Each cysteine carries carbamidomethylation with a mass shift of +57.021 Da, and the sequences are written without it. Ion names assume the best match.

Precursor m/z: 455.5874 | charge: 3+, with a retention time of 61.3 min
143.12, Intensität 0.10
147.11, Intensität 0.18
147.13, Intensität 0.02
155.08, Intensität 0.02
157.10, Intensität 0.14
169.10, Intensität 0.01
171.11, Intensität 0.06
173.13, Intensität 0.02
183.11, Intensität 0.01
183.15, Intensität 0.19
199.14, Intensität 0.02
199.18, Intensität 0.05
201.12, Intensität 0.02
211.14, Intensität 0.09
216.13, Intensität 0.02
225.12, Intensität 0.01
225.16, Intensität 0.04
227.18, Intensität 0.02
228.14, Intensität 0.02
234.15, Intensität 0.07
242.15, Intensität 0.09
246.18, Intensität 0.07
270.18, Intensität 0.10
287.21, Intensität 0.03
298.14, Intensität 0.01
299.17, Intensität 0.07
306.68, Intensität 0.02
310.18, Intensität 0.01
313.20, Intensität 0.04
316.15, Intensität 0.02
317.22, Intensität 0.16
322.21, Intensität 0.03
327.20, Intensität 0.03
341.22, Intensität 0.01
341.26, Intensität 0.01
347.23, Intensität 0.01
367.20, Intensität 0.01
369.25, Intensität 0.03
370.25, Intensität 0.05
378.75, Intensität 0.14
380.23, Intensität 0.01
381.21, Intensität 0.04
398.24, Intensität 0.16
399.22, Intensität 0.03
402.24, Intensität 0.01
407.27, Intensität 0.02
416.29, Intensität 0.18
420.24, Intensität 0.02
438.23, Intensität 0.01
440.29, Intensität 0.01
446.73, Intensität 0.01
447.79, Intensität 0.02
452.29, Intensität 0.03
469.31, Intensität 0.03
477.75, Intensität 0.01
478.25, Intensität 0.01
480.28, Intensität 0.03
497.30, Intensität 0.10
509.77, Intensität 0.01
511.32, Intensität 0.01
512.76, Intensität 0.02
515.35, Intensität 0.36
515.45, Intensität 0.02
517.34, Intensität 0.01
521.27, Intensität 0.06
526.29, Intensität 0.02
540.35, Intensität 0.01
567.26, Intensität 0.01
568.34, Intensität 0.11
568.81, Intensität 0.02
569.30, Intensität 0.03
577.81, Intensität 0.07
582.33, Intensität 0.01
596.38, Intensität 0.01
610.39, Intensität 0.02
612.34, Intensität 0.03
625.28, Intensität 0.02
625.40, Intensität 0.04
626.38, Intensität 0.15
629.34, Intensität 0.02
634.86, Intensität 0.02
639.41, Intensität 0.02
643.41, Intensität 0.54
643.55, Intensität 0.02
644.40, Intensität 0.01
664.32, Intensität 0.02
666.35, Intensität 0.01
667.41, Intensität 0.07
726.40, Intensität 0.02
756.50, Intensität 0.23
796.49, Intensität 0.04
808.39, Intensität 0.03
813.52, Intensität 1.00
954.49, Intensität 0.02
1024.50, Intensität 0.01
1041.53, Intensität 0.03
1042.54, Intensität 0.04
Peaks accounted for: 147.11 [y1 +K], 234.15 [y2 +S], 347.23 [y3 +I], 612.34 [y5 +HQ], 306.68 [y5++], 726.40 [y6 +N], 420.24 [y7++ +L], 954.49 [y8 +D], 477.75 [y8++], 1041.53 [y9 +S], 521.27 [y9++], 577.81 [y10++ +L], 211.14 [b2 +PL], 526.29 [b5 +LSD], 509.77 [b9++], 216.13 [y2-H2O], 1024.50 [y9-NH3], 512.76 [y9-NH3++], 568.81 [y10-H2O++], 569.30 [y10-NH3++], 183.15 [a2]
Candidate peptides:
* PLLSDLNHQISK | 99%
PTMs: none
Formula: C60H101N17O19
Bonds covered: 9 of 11
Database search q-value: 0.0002
Protein's organism: Cricetulus griseus
Observed mass: 1363.740 Da
Residues whose order the peaks leave open: P1-L2, H8-Q9

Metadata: The biological source of the sample is Cricetulus griseus. Recorded for this sample: strain: CHO-K1 (monoclonal antibody producing); material: cells; medium: SFM-II; treatment: temperature shift to 31 °C. The peptides result from digestion with trypsin. Measured on Orbitrap Eclipse (HCD).